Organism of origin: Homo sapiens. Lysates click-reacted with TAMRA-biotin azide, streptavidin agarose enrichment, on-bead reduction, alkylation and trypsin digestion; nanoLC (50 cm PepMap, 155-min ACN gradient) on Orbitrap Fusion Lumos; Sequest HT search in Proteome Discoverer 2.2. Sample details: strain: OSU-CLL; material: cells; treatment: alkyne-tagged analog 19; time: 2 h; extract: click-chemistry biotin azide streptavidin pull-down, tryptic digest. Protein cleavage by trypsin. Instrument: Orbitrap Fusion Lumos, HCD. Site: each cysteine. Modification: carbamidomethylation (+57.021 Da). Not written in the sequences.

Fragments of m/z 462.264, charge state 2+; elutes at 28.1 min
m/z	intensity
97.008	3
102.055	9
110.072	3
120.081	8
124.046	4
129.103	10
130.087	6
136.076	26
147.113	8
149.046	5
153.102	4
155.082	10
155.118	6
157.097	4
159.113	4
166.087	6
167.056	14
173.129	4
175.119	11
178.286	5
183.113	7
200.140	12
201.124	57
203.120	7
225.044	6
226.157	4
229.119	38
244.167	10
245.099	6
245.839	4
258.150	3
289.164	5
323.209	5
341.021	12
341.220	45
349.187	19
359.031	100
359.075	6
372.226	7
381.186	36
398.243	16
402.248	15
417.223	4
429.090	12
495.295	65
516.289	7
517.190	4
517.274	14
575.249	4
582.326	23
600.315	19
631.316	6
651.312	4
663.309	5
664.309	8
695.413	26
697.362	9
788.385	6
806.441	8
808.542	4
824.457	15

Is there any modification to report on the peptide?
No modification to report.

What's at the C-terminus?
Lysine, symbol K.

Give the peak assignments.
mz,ion
102.055,immonium E
129.103,y1-H2O+
130.087,y1-NH3+
147.113,y1+
201.124,a2+
226.157,y2-H2O+
229.119,b2+
244.167,y2+
323.209,y3-H2O+
341.220,y3+
349.187,internal-PGPP
398.243,y4+
495.295,y5+
582.326,y6+
695.413,y7+
806.441,y8-H2O+
824.457,y8+

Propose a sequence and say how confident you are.
VELSPGPPK
Probability correct: 90%